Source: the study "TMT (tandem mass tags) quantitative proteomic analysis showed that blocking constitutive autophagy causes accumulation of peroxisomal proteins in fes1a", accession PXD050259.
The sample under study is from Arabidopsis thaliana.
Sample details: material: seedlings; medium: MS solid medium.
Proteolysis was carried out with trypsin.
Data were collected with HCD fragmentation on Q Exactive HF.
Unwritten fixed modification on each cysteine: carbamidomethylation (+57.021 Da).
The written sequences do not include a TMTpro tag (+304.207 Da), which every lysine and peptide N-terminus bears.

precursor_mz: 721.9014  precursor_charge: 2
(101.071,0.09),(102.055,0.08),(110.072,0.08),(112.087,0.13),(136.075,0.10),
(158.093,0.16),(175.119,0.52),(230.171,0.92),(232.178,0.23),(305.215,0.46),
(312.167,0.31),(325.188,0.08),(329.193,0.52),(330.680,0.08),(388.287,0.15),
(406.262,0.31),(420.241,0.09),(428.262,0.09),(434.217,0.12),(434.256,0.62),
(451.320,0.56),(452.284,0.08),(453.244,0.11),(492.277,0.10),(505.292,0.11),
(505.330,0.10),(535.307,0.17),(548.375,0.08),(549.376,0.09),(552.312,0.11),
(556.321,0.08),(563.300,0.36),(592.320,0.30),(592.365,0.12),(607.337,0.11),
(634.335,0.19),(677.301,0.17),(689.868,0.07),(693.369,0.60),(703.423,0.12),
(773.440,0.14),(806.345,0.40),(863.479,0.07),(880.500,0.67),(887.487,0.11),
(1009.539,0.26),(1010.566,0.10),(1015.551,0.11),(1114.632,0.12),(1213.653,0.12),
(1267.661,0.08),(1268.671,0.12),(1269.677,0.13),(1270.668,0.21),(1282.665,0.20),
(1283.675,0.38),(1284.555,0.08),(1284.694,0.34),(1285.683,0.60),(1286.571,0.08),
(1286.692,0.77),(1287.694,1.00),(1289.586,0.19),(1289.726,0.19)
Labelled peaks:
101.071: immonium Q
102.055: immonium E
112.087: immonium R-NH3
158.093: y1-NH3
175.119: y1
305.215: cleaved tag
312.167: y3-NH3
325.188: int(PLN)
329.193: y3
406.262: a1
428.262: y4
434.256: b1
453.244: int(PLNQ)
535.307: a2
552.312: int(PLNQV)
556.321: y5
563.300: b2
773.440: b4
863.479: y8-NH3
880.500: y8
887.487: b5
1009.539: y9
1015.551: b6
1268.671: b9
1269.677: b9 isotope
Call: EEPLNQVPGR
Match confidence: very high
Molecular formula: C56[13C]7H104N16[15N]2O20; Theoretical neutral mass: 1441.7850 Da; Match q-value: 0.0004